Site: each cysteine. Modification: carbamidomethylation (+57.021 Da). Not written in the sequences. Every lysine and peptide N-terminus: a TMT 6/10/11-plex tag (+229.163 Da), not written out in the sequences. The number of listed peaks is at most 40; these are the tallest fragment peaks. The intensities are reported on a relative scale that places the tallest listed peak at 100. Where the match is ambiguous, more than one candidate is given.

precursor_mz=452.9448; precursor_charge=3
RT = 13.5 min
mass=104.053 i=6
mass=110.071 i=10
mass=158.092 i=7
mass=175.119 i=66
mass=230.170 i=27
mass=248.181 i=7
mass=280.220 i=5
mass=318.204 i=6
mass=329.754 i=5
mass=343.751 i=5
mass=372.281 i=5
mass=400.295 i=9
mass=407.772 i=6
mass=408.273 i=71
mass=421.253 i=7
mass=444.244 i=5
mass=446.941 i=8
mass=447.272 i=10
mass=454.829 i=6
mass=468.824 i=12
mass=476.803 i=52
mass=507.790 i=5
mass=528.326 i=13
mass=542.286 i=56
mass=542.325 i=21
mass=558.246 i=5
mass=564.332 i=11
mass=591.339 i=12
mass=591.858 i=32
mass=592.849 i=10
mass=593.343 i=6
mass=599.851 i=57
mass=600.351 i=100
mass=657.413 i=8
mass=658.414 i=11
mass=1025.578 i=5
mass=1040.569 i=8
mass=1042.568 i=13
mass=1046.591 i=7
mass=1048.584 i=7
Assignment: LKDHMVR (0.98)
PTMs: only the fixed ones
Bond coverage: 5 of 6
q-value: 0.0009
Stretches of unproven order: K2-D3
Ion assignments:
mass=104.053 i=6 label=M immonium
mass=110.071 i=10 label=H immonium
mass=158.092 i=7 label=y(1)-NH3
mass=175.119 i=66 label=y(1)
mass=230.170 i=27 label=tag ion
mass=248.181 i=7 label=none
mass=280.220 i=5 label=none
mass=318.204 i=6 label=none
mass=329.754 i=5 label=none
mass=343.751 i=5 label=none
mass=372.281 i=5 label=none
mass=400.295 i=9 label=none
mass=407.772 i=6 label=none
mass=408.273 i=71 label=b(3)++
mass=421.253 i=7 label=none
mass=444.244 i=5 label=none
mass=446.941 i=8 label=p-H2O+++
mass=447.272 i=10 label=p-NH3+++
mass=454.829 i=6 label=none
mass=468.824 i=12 label=none
mass=476.803 i=52 label=b(4)++
mass=507.790 i=5 label=y(6)++
mass=528.326 i=13 label=none
mass=542.286 i=56 label=y(4)
mass=542.325 i=21 label=b(5)++
mass=558.246 i=5 label=none
mass=564.332 i=11 label=none
mass=591.339 i=12 label=none
mass=591.858 i=32 label=b(6)++
mass=592.849 i=10 label=none
mass=593.343 i=6 label=none
mass=599.851 i=57 label=none
mass=600.351 i=100 label=none
mass=657.413 i=8 label=none
mass=658.414 i=11 label=none
mass=1025.578 i=5 label=none
mass=1040.569 i=8 label=none
mass=1042.568 i=13 label=none
mass=1046.591 i=7 label=none
mass=1048.584 i=7 label=none

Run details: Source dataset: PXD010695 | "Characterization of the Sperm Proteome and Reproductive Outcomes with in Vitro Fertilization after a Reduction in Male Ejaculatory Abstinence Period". Sample origin: Homo sapiens. Protease used: trypsin. Which instrument and fragmentation? Orbitrap Fusion and HCD.